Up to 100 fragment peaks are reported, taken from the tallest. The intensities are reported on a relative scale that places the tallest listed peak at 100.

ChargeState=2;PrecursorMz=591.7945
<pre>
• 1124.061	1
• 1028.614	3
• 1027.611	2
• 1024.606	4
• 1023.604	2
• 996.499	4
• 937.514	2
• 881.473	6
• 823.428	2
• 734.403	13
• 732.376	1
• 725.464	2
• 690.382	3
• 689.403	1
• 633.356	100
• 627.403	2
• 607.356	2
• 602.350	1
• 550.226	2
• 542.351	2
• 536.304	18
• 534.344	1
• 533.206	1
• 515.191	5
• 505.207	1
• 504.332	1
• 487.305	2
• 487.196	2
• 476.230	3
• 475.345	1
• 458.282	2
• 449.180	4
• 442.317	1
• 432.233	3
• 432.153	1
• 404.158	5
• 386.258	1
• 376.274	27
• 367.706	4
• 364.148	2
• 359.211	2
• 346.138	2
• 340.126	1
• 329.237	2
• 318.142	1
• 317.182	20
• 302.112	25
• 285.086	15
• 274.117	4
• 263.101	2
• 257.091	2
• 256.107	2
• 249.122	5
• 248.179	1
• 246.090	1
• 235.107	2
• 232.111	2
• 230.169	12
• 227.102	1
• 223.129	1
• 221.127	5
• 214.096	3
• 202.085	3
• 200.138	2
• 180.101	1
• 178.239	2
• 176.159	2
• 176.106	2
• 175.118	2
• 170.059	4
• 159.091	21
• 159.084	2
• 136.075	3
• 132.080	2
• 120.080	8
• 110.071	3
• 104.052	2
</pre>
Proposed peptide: WDFTPC[Carbamidomethyl]K[TMT6plex]
Probability correct: 99%
Modifications: carbamidomethylation on C6 and a TMT 6/10/11-plex tag on K7; Formula: C52[13C]4H80N11[15N]O14S; Intensity explained: 67%; Neutral mass: 1181.574 Da; Stretches of unproven order: none
Labelled peaks: F immonium 120.08, W immonium 159.09, int FT-28 221.13, whole tag 230.17, int DF-28 235.11, int FT 249.12, int DF 263.10, a2 274.12, b2 302.11, int DFT-18 346.14, int DFT 364.15, y4^2 367.71, y1 376.27, y5-18^2 432.23, b3 449.18, y2 536.30, b4 550.23, y3 633.36, y4 734.40, y5 881.47, y6 996.50

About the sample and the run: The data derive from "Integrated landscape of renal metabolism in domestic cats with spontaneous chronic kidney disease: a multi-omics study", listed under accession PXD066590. The sample was prepared from Felis catus. Conditions of this sample: material: kidney cortex. Cleavage enzyme: trypsin. The spectra were recorded on Orbitrap Fusion Lumos.